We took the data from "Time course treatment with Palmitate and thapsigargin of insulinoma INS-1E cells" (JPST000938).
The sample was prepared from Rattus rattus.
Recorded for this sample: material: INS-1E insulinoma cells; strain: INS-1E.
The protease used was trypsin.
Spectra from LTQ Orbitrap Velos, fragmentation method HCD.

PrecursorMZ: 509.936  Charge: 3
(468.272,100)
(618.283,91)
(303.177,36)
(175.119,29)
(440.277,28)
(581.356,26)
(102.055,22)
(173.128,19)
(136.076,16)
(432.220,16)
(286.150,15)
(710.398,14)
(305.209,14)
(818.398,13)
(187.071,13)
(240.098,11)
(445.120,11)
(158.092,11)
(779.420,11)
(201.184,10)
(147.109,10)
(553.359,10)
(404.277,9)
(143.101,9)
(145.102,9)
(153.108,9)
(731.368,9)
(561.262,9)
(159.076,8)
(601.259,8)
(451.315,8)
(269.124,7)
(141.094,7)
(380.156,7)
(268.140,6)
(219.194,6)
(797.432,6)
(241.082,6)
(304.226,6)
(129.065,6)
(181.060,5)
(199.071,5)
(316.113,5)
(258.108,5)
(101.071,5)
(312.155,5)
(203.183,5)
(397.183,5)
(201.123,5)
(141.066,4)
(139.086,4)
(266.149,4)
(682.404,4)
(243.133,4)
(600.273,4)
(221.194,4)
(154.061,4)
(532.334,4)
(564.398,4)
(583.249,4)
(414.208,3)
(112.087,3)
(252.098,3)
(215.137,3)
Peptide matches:
#1 (itraq8)-YLESLGEEQR, probability 0.99
PTMs: an iTRAQ 8-plex tag on the N-terminus
Elemental formula: C59[13C]7H106N17[15N]O23
Monoisotopic mass: 1526.7883 Da
Matched intensity: 76%
Bonds covered: 9 of 9
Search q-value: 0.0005
Protein: Nucleobindin-1 (Nucb1, Q63083)
Fragment ions:
468.272 → b1
618.283 → y5
303.177 → y2
175.119 → y1
440.277 → a1
581.356 → b2
102.055 → imm E
173.128 → int SL-CO
136.076 → imm Y
432.220 → y3
286.150 → y2-NH3
710.398 → b3
305.209 → whole tag
818.398 → y7
187.071 → int GE
240.098 → int EQ-H2O
158.092 → y1-NH3
779.420 → b4-H2O
553.359 → a2
731.368 → y6
561.262 → y4
159.076 → int GE-CO
601.259 → y5-NH3
797.432 → b4
316.113 → int GEE
258.108 → int EQ
101.071 → imm Q
201.123 → int SL
682.404 → a3
243.133 → int LE
600.273 → y5-H2O
414.208 → y3-H2O
112.087 → imm R-NH3
215.137 → int LE-CO